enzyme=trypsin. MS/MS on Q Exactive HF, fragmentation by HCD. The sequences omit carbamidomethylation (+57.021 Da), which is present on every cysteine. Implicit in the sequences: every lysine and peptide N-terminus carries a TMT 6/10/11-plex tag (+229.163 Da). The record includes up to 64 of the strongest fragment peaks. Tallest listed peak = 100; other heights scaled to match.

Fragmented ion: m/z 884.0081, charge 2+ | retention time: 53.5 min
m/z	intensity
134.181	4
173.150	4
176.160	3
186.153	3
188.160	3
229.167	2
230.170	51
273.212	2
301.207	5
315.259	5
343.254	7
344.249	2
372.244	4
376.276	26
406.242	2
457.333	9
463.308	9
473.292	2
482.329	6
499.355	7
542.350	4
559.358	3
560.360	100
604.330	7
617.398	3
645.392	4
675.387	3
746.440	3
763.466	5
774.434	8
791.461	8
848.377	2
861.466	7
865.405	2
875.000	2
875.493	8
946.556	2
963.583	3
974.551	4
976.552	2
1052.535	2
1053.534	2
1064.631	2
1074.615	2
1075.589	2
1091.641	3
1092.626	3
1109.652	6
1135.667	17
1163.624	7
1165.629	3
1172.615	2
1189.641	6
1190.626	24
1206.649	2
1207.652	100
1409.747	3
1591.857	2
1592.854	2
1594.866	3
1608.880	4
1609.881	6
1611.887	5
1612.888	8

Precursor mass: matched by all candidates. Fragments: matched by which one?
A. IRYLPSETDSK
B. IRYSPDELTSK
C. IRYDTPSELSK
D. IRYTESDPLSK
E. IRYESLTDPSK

E, IRYESLTDPSK.

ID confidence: firm, 99%
Assignments: 230.17 -> cleaved tag, 315.26 -> a1, 343.25 -> b1, 376.28 -> y1, 463.31 -> y2, 482.33 -> b2-NH3, 499.36 -> b2, 542.35 -> y3-H2O, 560.36 -> y3, 604.33 -> b8(2+), 645.39 -> b3-NH3, 675.39 -> y4, 763.47 -> a4, 774.43 -> b4-NH3, 791.46 -> b4, 861.47 -> b5-NH3, 875.00 -> precursor-H2O(2+), 875.49 -> precursor-NH3(2+), 974.55 -> b6-NH3, 976.55 -> y7, 1064.63 -> a7, 1074.62 -> b7-H2O, 1075.59 -> b7-NH3, 1092.63 -> b7, 1189.64 -> b8-H2O, 1190.63 -> b8-NH3, 1207.65 -> b8